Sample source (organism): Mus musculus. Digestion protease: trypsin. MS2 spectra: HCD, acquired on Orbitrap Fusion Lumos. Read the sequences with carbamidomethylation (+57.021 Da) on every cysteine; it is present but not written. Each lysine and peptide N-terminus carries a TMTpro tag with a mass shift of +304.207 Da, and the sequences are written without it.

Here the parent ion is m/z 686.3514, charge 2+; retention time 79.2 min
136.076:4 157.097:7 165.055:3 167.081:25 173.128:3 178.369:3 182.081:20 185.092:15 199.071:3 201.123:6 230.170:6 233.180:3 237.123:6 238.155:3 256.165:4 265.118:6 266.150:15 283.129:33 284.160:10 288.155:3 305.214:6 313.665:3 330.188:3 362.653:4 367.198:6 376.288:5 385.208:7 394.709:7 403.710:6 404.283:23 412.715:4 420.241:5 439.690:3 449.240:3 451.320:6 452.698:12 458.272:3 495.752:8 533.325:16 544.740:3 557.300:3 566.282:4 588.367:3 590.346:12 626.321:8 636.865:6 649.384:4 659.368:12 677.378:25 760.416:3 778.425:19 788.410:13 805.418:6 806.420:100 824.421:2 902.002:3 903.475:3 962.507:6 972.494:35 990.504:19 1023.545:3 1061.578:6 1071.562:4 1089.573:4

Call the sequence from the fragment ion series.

The precursor ion (m/z 686.3514, charge 2+) has a neutral mass of 1370.688 Da.

y-ion series, C-terminus onward, starting at 19.018 (water plus a proton):
y1 182.081: +163.063 = Y
y2 283.129: +101.048 = T
y 566.282: +283.153 = an open gap
Interval from the last y ion to the full peptide (MH+): 805.41 = an open gap

b series, N-terminal residue first, counted from a proton (1.007):
b1 404.283: +403.276 = V with the terminal +304.21
b2 533.325: +129.042 = E
b3 590.346: +57.021 = G
b4 677.378: +87.032 = S
b5 806.420: +129.042 = E
b6 903.475: +97.055 = P
b7 990.504: +87.029 = S
b8 1089.573: +99.069 = V
From the last b ion to the whole peptide (MH+ - H2O): 264.11 = possibly T + Y (order not shown)

Matched peptide: VEGSEPSVTY. Calculated mass: 1370.689 Da.

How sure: very strong
Annotation:
ion	m/z
immonium Y	136.076
PS-CO internal	157.097
PS-H2O internal	167.081
VT-CO internal	173.128
y1	182.081
PS internal	185.092
VT internal	201.123
y2-H2O	265.118
PSV-H2O internal	266.150
y2	283.129
PSV internal	284.160
SVT internal	288.155
intact tag	305.214
a1	376.288
PSVT internal	385.208
b1	404.283
b2	533.325
y5	566.282
b3	590.346
a4	649.384
b4-H2O	659.368
b4	677.378
a5	778.425
b5-H2O	788.410
b5	806.420
b6	903.475
a7	962.507
b7-H2O	972.494
b7	990.504
a8	1061.578
b8-H2O	1071.562
b8	1089.573